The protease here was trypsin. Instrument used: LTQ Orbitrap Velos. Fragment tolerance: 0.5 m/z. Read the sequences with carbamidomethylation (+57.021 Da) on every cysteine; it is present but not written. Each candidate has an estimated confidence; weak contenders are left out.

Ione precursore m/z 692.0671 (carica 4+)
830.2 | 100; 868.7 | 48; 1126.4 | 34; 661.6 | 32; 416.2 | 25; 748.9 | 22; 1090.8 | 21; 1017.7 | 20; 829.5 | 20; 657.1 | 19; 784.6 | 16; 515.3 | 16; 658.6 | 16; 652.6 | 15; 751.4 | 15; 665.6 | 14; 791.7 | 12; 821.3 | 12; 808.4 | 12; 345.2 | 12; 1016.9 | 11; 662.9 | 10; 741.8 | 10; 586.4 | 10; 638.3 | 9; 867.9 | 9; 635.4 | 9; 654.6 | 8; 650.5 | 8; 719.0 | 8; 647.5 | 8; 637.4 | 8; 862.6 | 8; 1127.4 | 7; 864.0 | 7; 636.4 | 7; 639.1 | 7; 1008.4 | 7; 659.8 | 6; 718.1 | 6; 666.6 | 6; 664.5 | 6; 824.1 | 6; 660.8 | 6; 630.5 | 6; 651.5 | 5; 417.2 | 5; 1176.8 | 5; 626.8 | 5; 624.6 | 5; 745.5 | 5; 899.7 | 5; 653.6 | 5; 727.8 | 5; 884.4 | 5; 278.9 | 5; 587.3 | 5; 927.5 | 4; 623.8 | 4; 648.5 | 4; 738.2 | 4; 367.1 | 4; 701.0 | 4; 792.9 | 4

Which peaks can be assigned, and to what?
830.2 = y22^3+; 1126.4 = b19^2+; 416.2 = y4; 1090.8 = b18^2+; 515.3 = y5; 665.6 = b11^2+; 791.7 = y21^3+; 345.2 = y3; 1016.9 = b17^2+; 586.4 = y6; 654.6 = y12^2+; 719.0 = y13^2+; 417.2 = y4 iso1; 278.9 = b2; 587.3 = y6 iso1; 738.2 = b6

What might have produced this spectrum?
YDDESQCSKTDERPASYFAVAVAR
Match confidence: secure
Lower-ranked matches: n/a

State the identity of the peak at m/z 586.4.
m/z 586.4 is assigned as y6, that is, the last 6 residues (AVAVAR), charge 1+.

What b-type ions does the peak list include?
b2, b6, b11, b17, b18 and b19.